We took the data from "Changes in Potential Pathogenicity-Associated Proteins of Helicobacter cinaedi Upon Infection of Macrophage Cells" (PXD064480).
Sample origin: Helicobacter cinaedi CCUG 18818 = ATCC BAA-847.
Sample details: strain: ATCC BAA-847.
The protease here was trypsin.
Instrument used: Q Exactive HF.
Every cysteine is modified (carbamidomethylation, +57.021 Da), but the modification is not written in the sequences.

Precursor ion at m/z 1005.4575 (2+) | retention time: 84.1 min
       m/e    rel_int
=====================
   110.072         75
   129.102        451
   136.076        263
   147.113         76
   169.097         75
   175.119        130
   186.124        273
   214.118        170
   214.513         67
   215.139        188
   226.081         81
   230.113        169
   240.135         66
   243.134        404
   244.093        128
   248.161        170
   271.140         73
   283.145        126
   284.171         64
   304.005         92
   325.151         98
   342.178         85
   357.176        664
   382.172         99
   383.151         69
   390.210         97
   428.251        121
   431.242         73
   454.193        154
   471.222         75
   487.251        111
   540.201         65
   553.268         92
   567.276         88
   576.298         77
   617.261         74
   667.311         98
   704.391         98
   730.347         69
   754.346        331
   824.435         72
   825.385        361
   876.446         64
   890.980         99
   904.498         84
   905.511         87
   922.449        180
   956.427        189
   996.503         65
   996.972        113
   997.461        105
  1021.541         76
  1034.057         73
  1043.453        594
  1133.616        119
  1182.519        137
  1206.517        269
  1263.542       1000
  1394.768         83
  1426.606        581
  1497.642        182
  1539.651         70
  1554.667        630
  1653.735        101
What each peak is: y11 1263.542; b3 357.176; y14 1554.667; y9 1043.453; y12 1426.606; b2 243.134; y7 825.385; y6 754.346; int(NV-CO) 186.124; y10 1206.517; imm(Y) 136.076; y8 956.427; a2 215.139; y13 1497.642; int(NV) 214.118; y1 175.119; int(EN) 244.093; y15 1653.735; y5 667.311; y3 390.210; y4 553.268; b6-NH3 567.276; int(NVGA) 342.178; int(EN-H2O) 226.081; int(NVG) 271.140; b7-NH3 730.347
Possible peptides:
- IENVGAYGYSMASNYNTR [very strong, 99%]
Formula: C86H128N24O30S; Calculated mass: 2008.8949 Da; Error: +2.8 ppm; Organism: Helicobacter cinaedi; Measured neutral mass: 2008.900 Da